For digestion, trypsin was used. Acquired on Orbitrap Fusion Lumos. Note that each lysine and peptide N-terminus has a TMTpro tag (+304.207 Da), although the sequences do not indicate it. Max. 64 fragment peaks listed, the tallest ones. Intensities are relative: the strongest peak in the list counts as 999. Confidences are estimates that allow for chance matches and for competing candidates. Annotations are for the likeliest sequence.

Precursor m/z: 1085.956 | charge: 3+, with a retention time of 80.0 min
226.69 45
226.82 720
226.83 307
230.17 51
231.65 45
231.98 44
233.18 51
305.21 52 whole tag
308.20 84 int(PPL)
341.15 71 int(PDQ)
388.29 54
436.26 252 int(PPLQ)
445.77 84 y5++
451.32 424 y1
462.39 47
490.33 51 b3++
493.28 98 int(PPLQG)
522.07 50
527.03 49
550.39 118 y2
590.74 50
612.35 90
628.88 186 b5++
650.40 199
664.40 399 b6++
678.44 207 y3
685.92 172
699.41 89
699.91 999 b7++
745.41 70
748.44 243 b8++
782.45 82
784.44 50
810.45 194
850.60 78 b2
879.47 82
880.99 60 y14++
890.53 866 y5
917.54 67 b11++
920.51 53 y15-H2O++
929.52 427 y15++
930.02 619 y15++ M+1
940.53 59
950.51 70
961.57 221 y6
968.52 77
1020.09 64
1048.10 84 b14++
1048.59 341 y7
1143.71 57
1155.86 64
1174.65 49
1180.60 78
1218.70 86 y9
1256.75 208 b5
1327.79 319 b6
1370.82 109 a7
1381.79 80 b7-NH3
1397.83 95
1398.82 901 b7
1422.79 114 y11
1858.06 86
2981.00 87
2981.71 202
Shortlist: {"LKEYNAAPPLQGFGISAPDQVK": "secure"}
PTMs: only the fixed ones | Monoisotopic mass: 3254.8485 Da | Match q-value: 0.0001 | Neutral mass: 3254.846 Da | Stretches of unproven order: L1-K2, Y4-N5, P9-Q11, G12-F13, P18-D19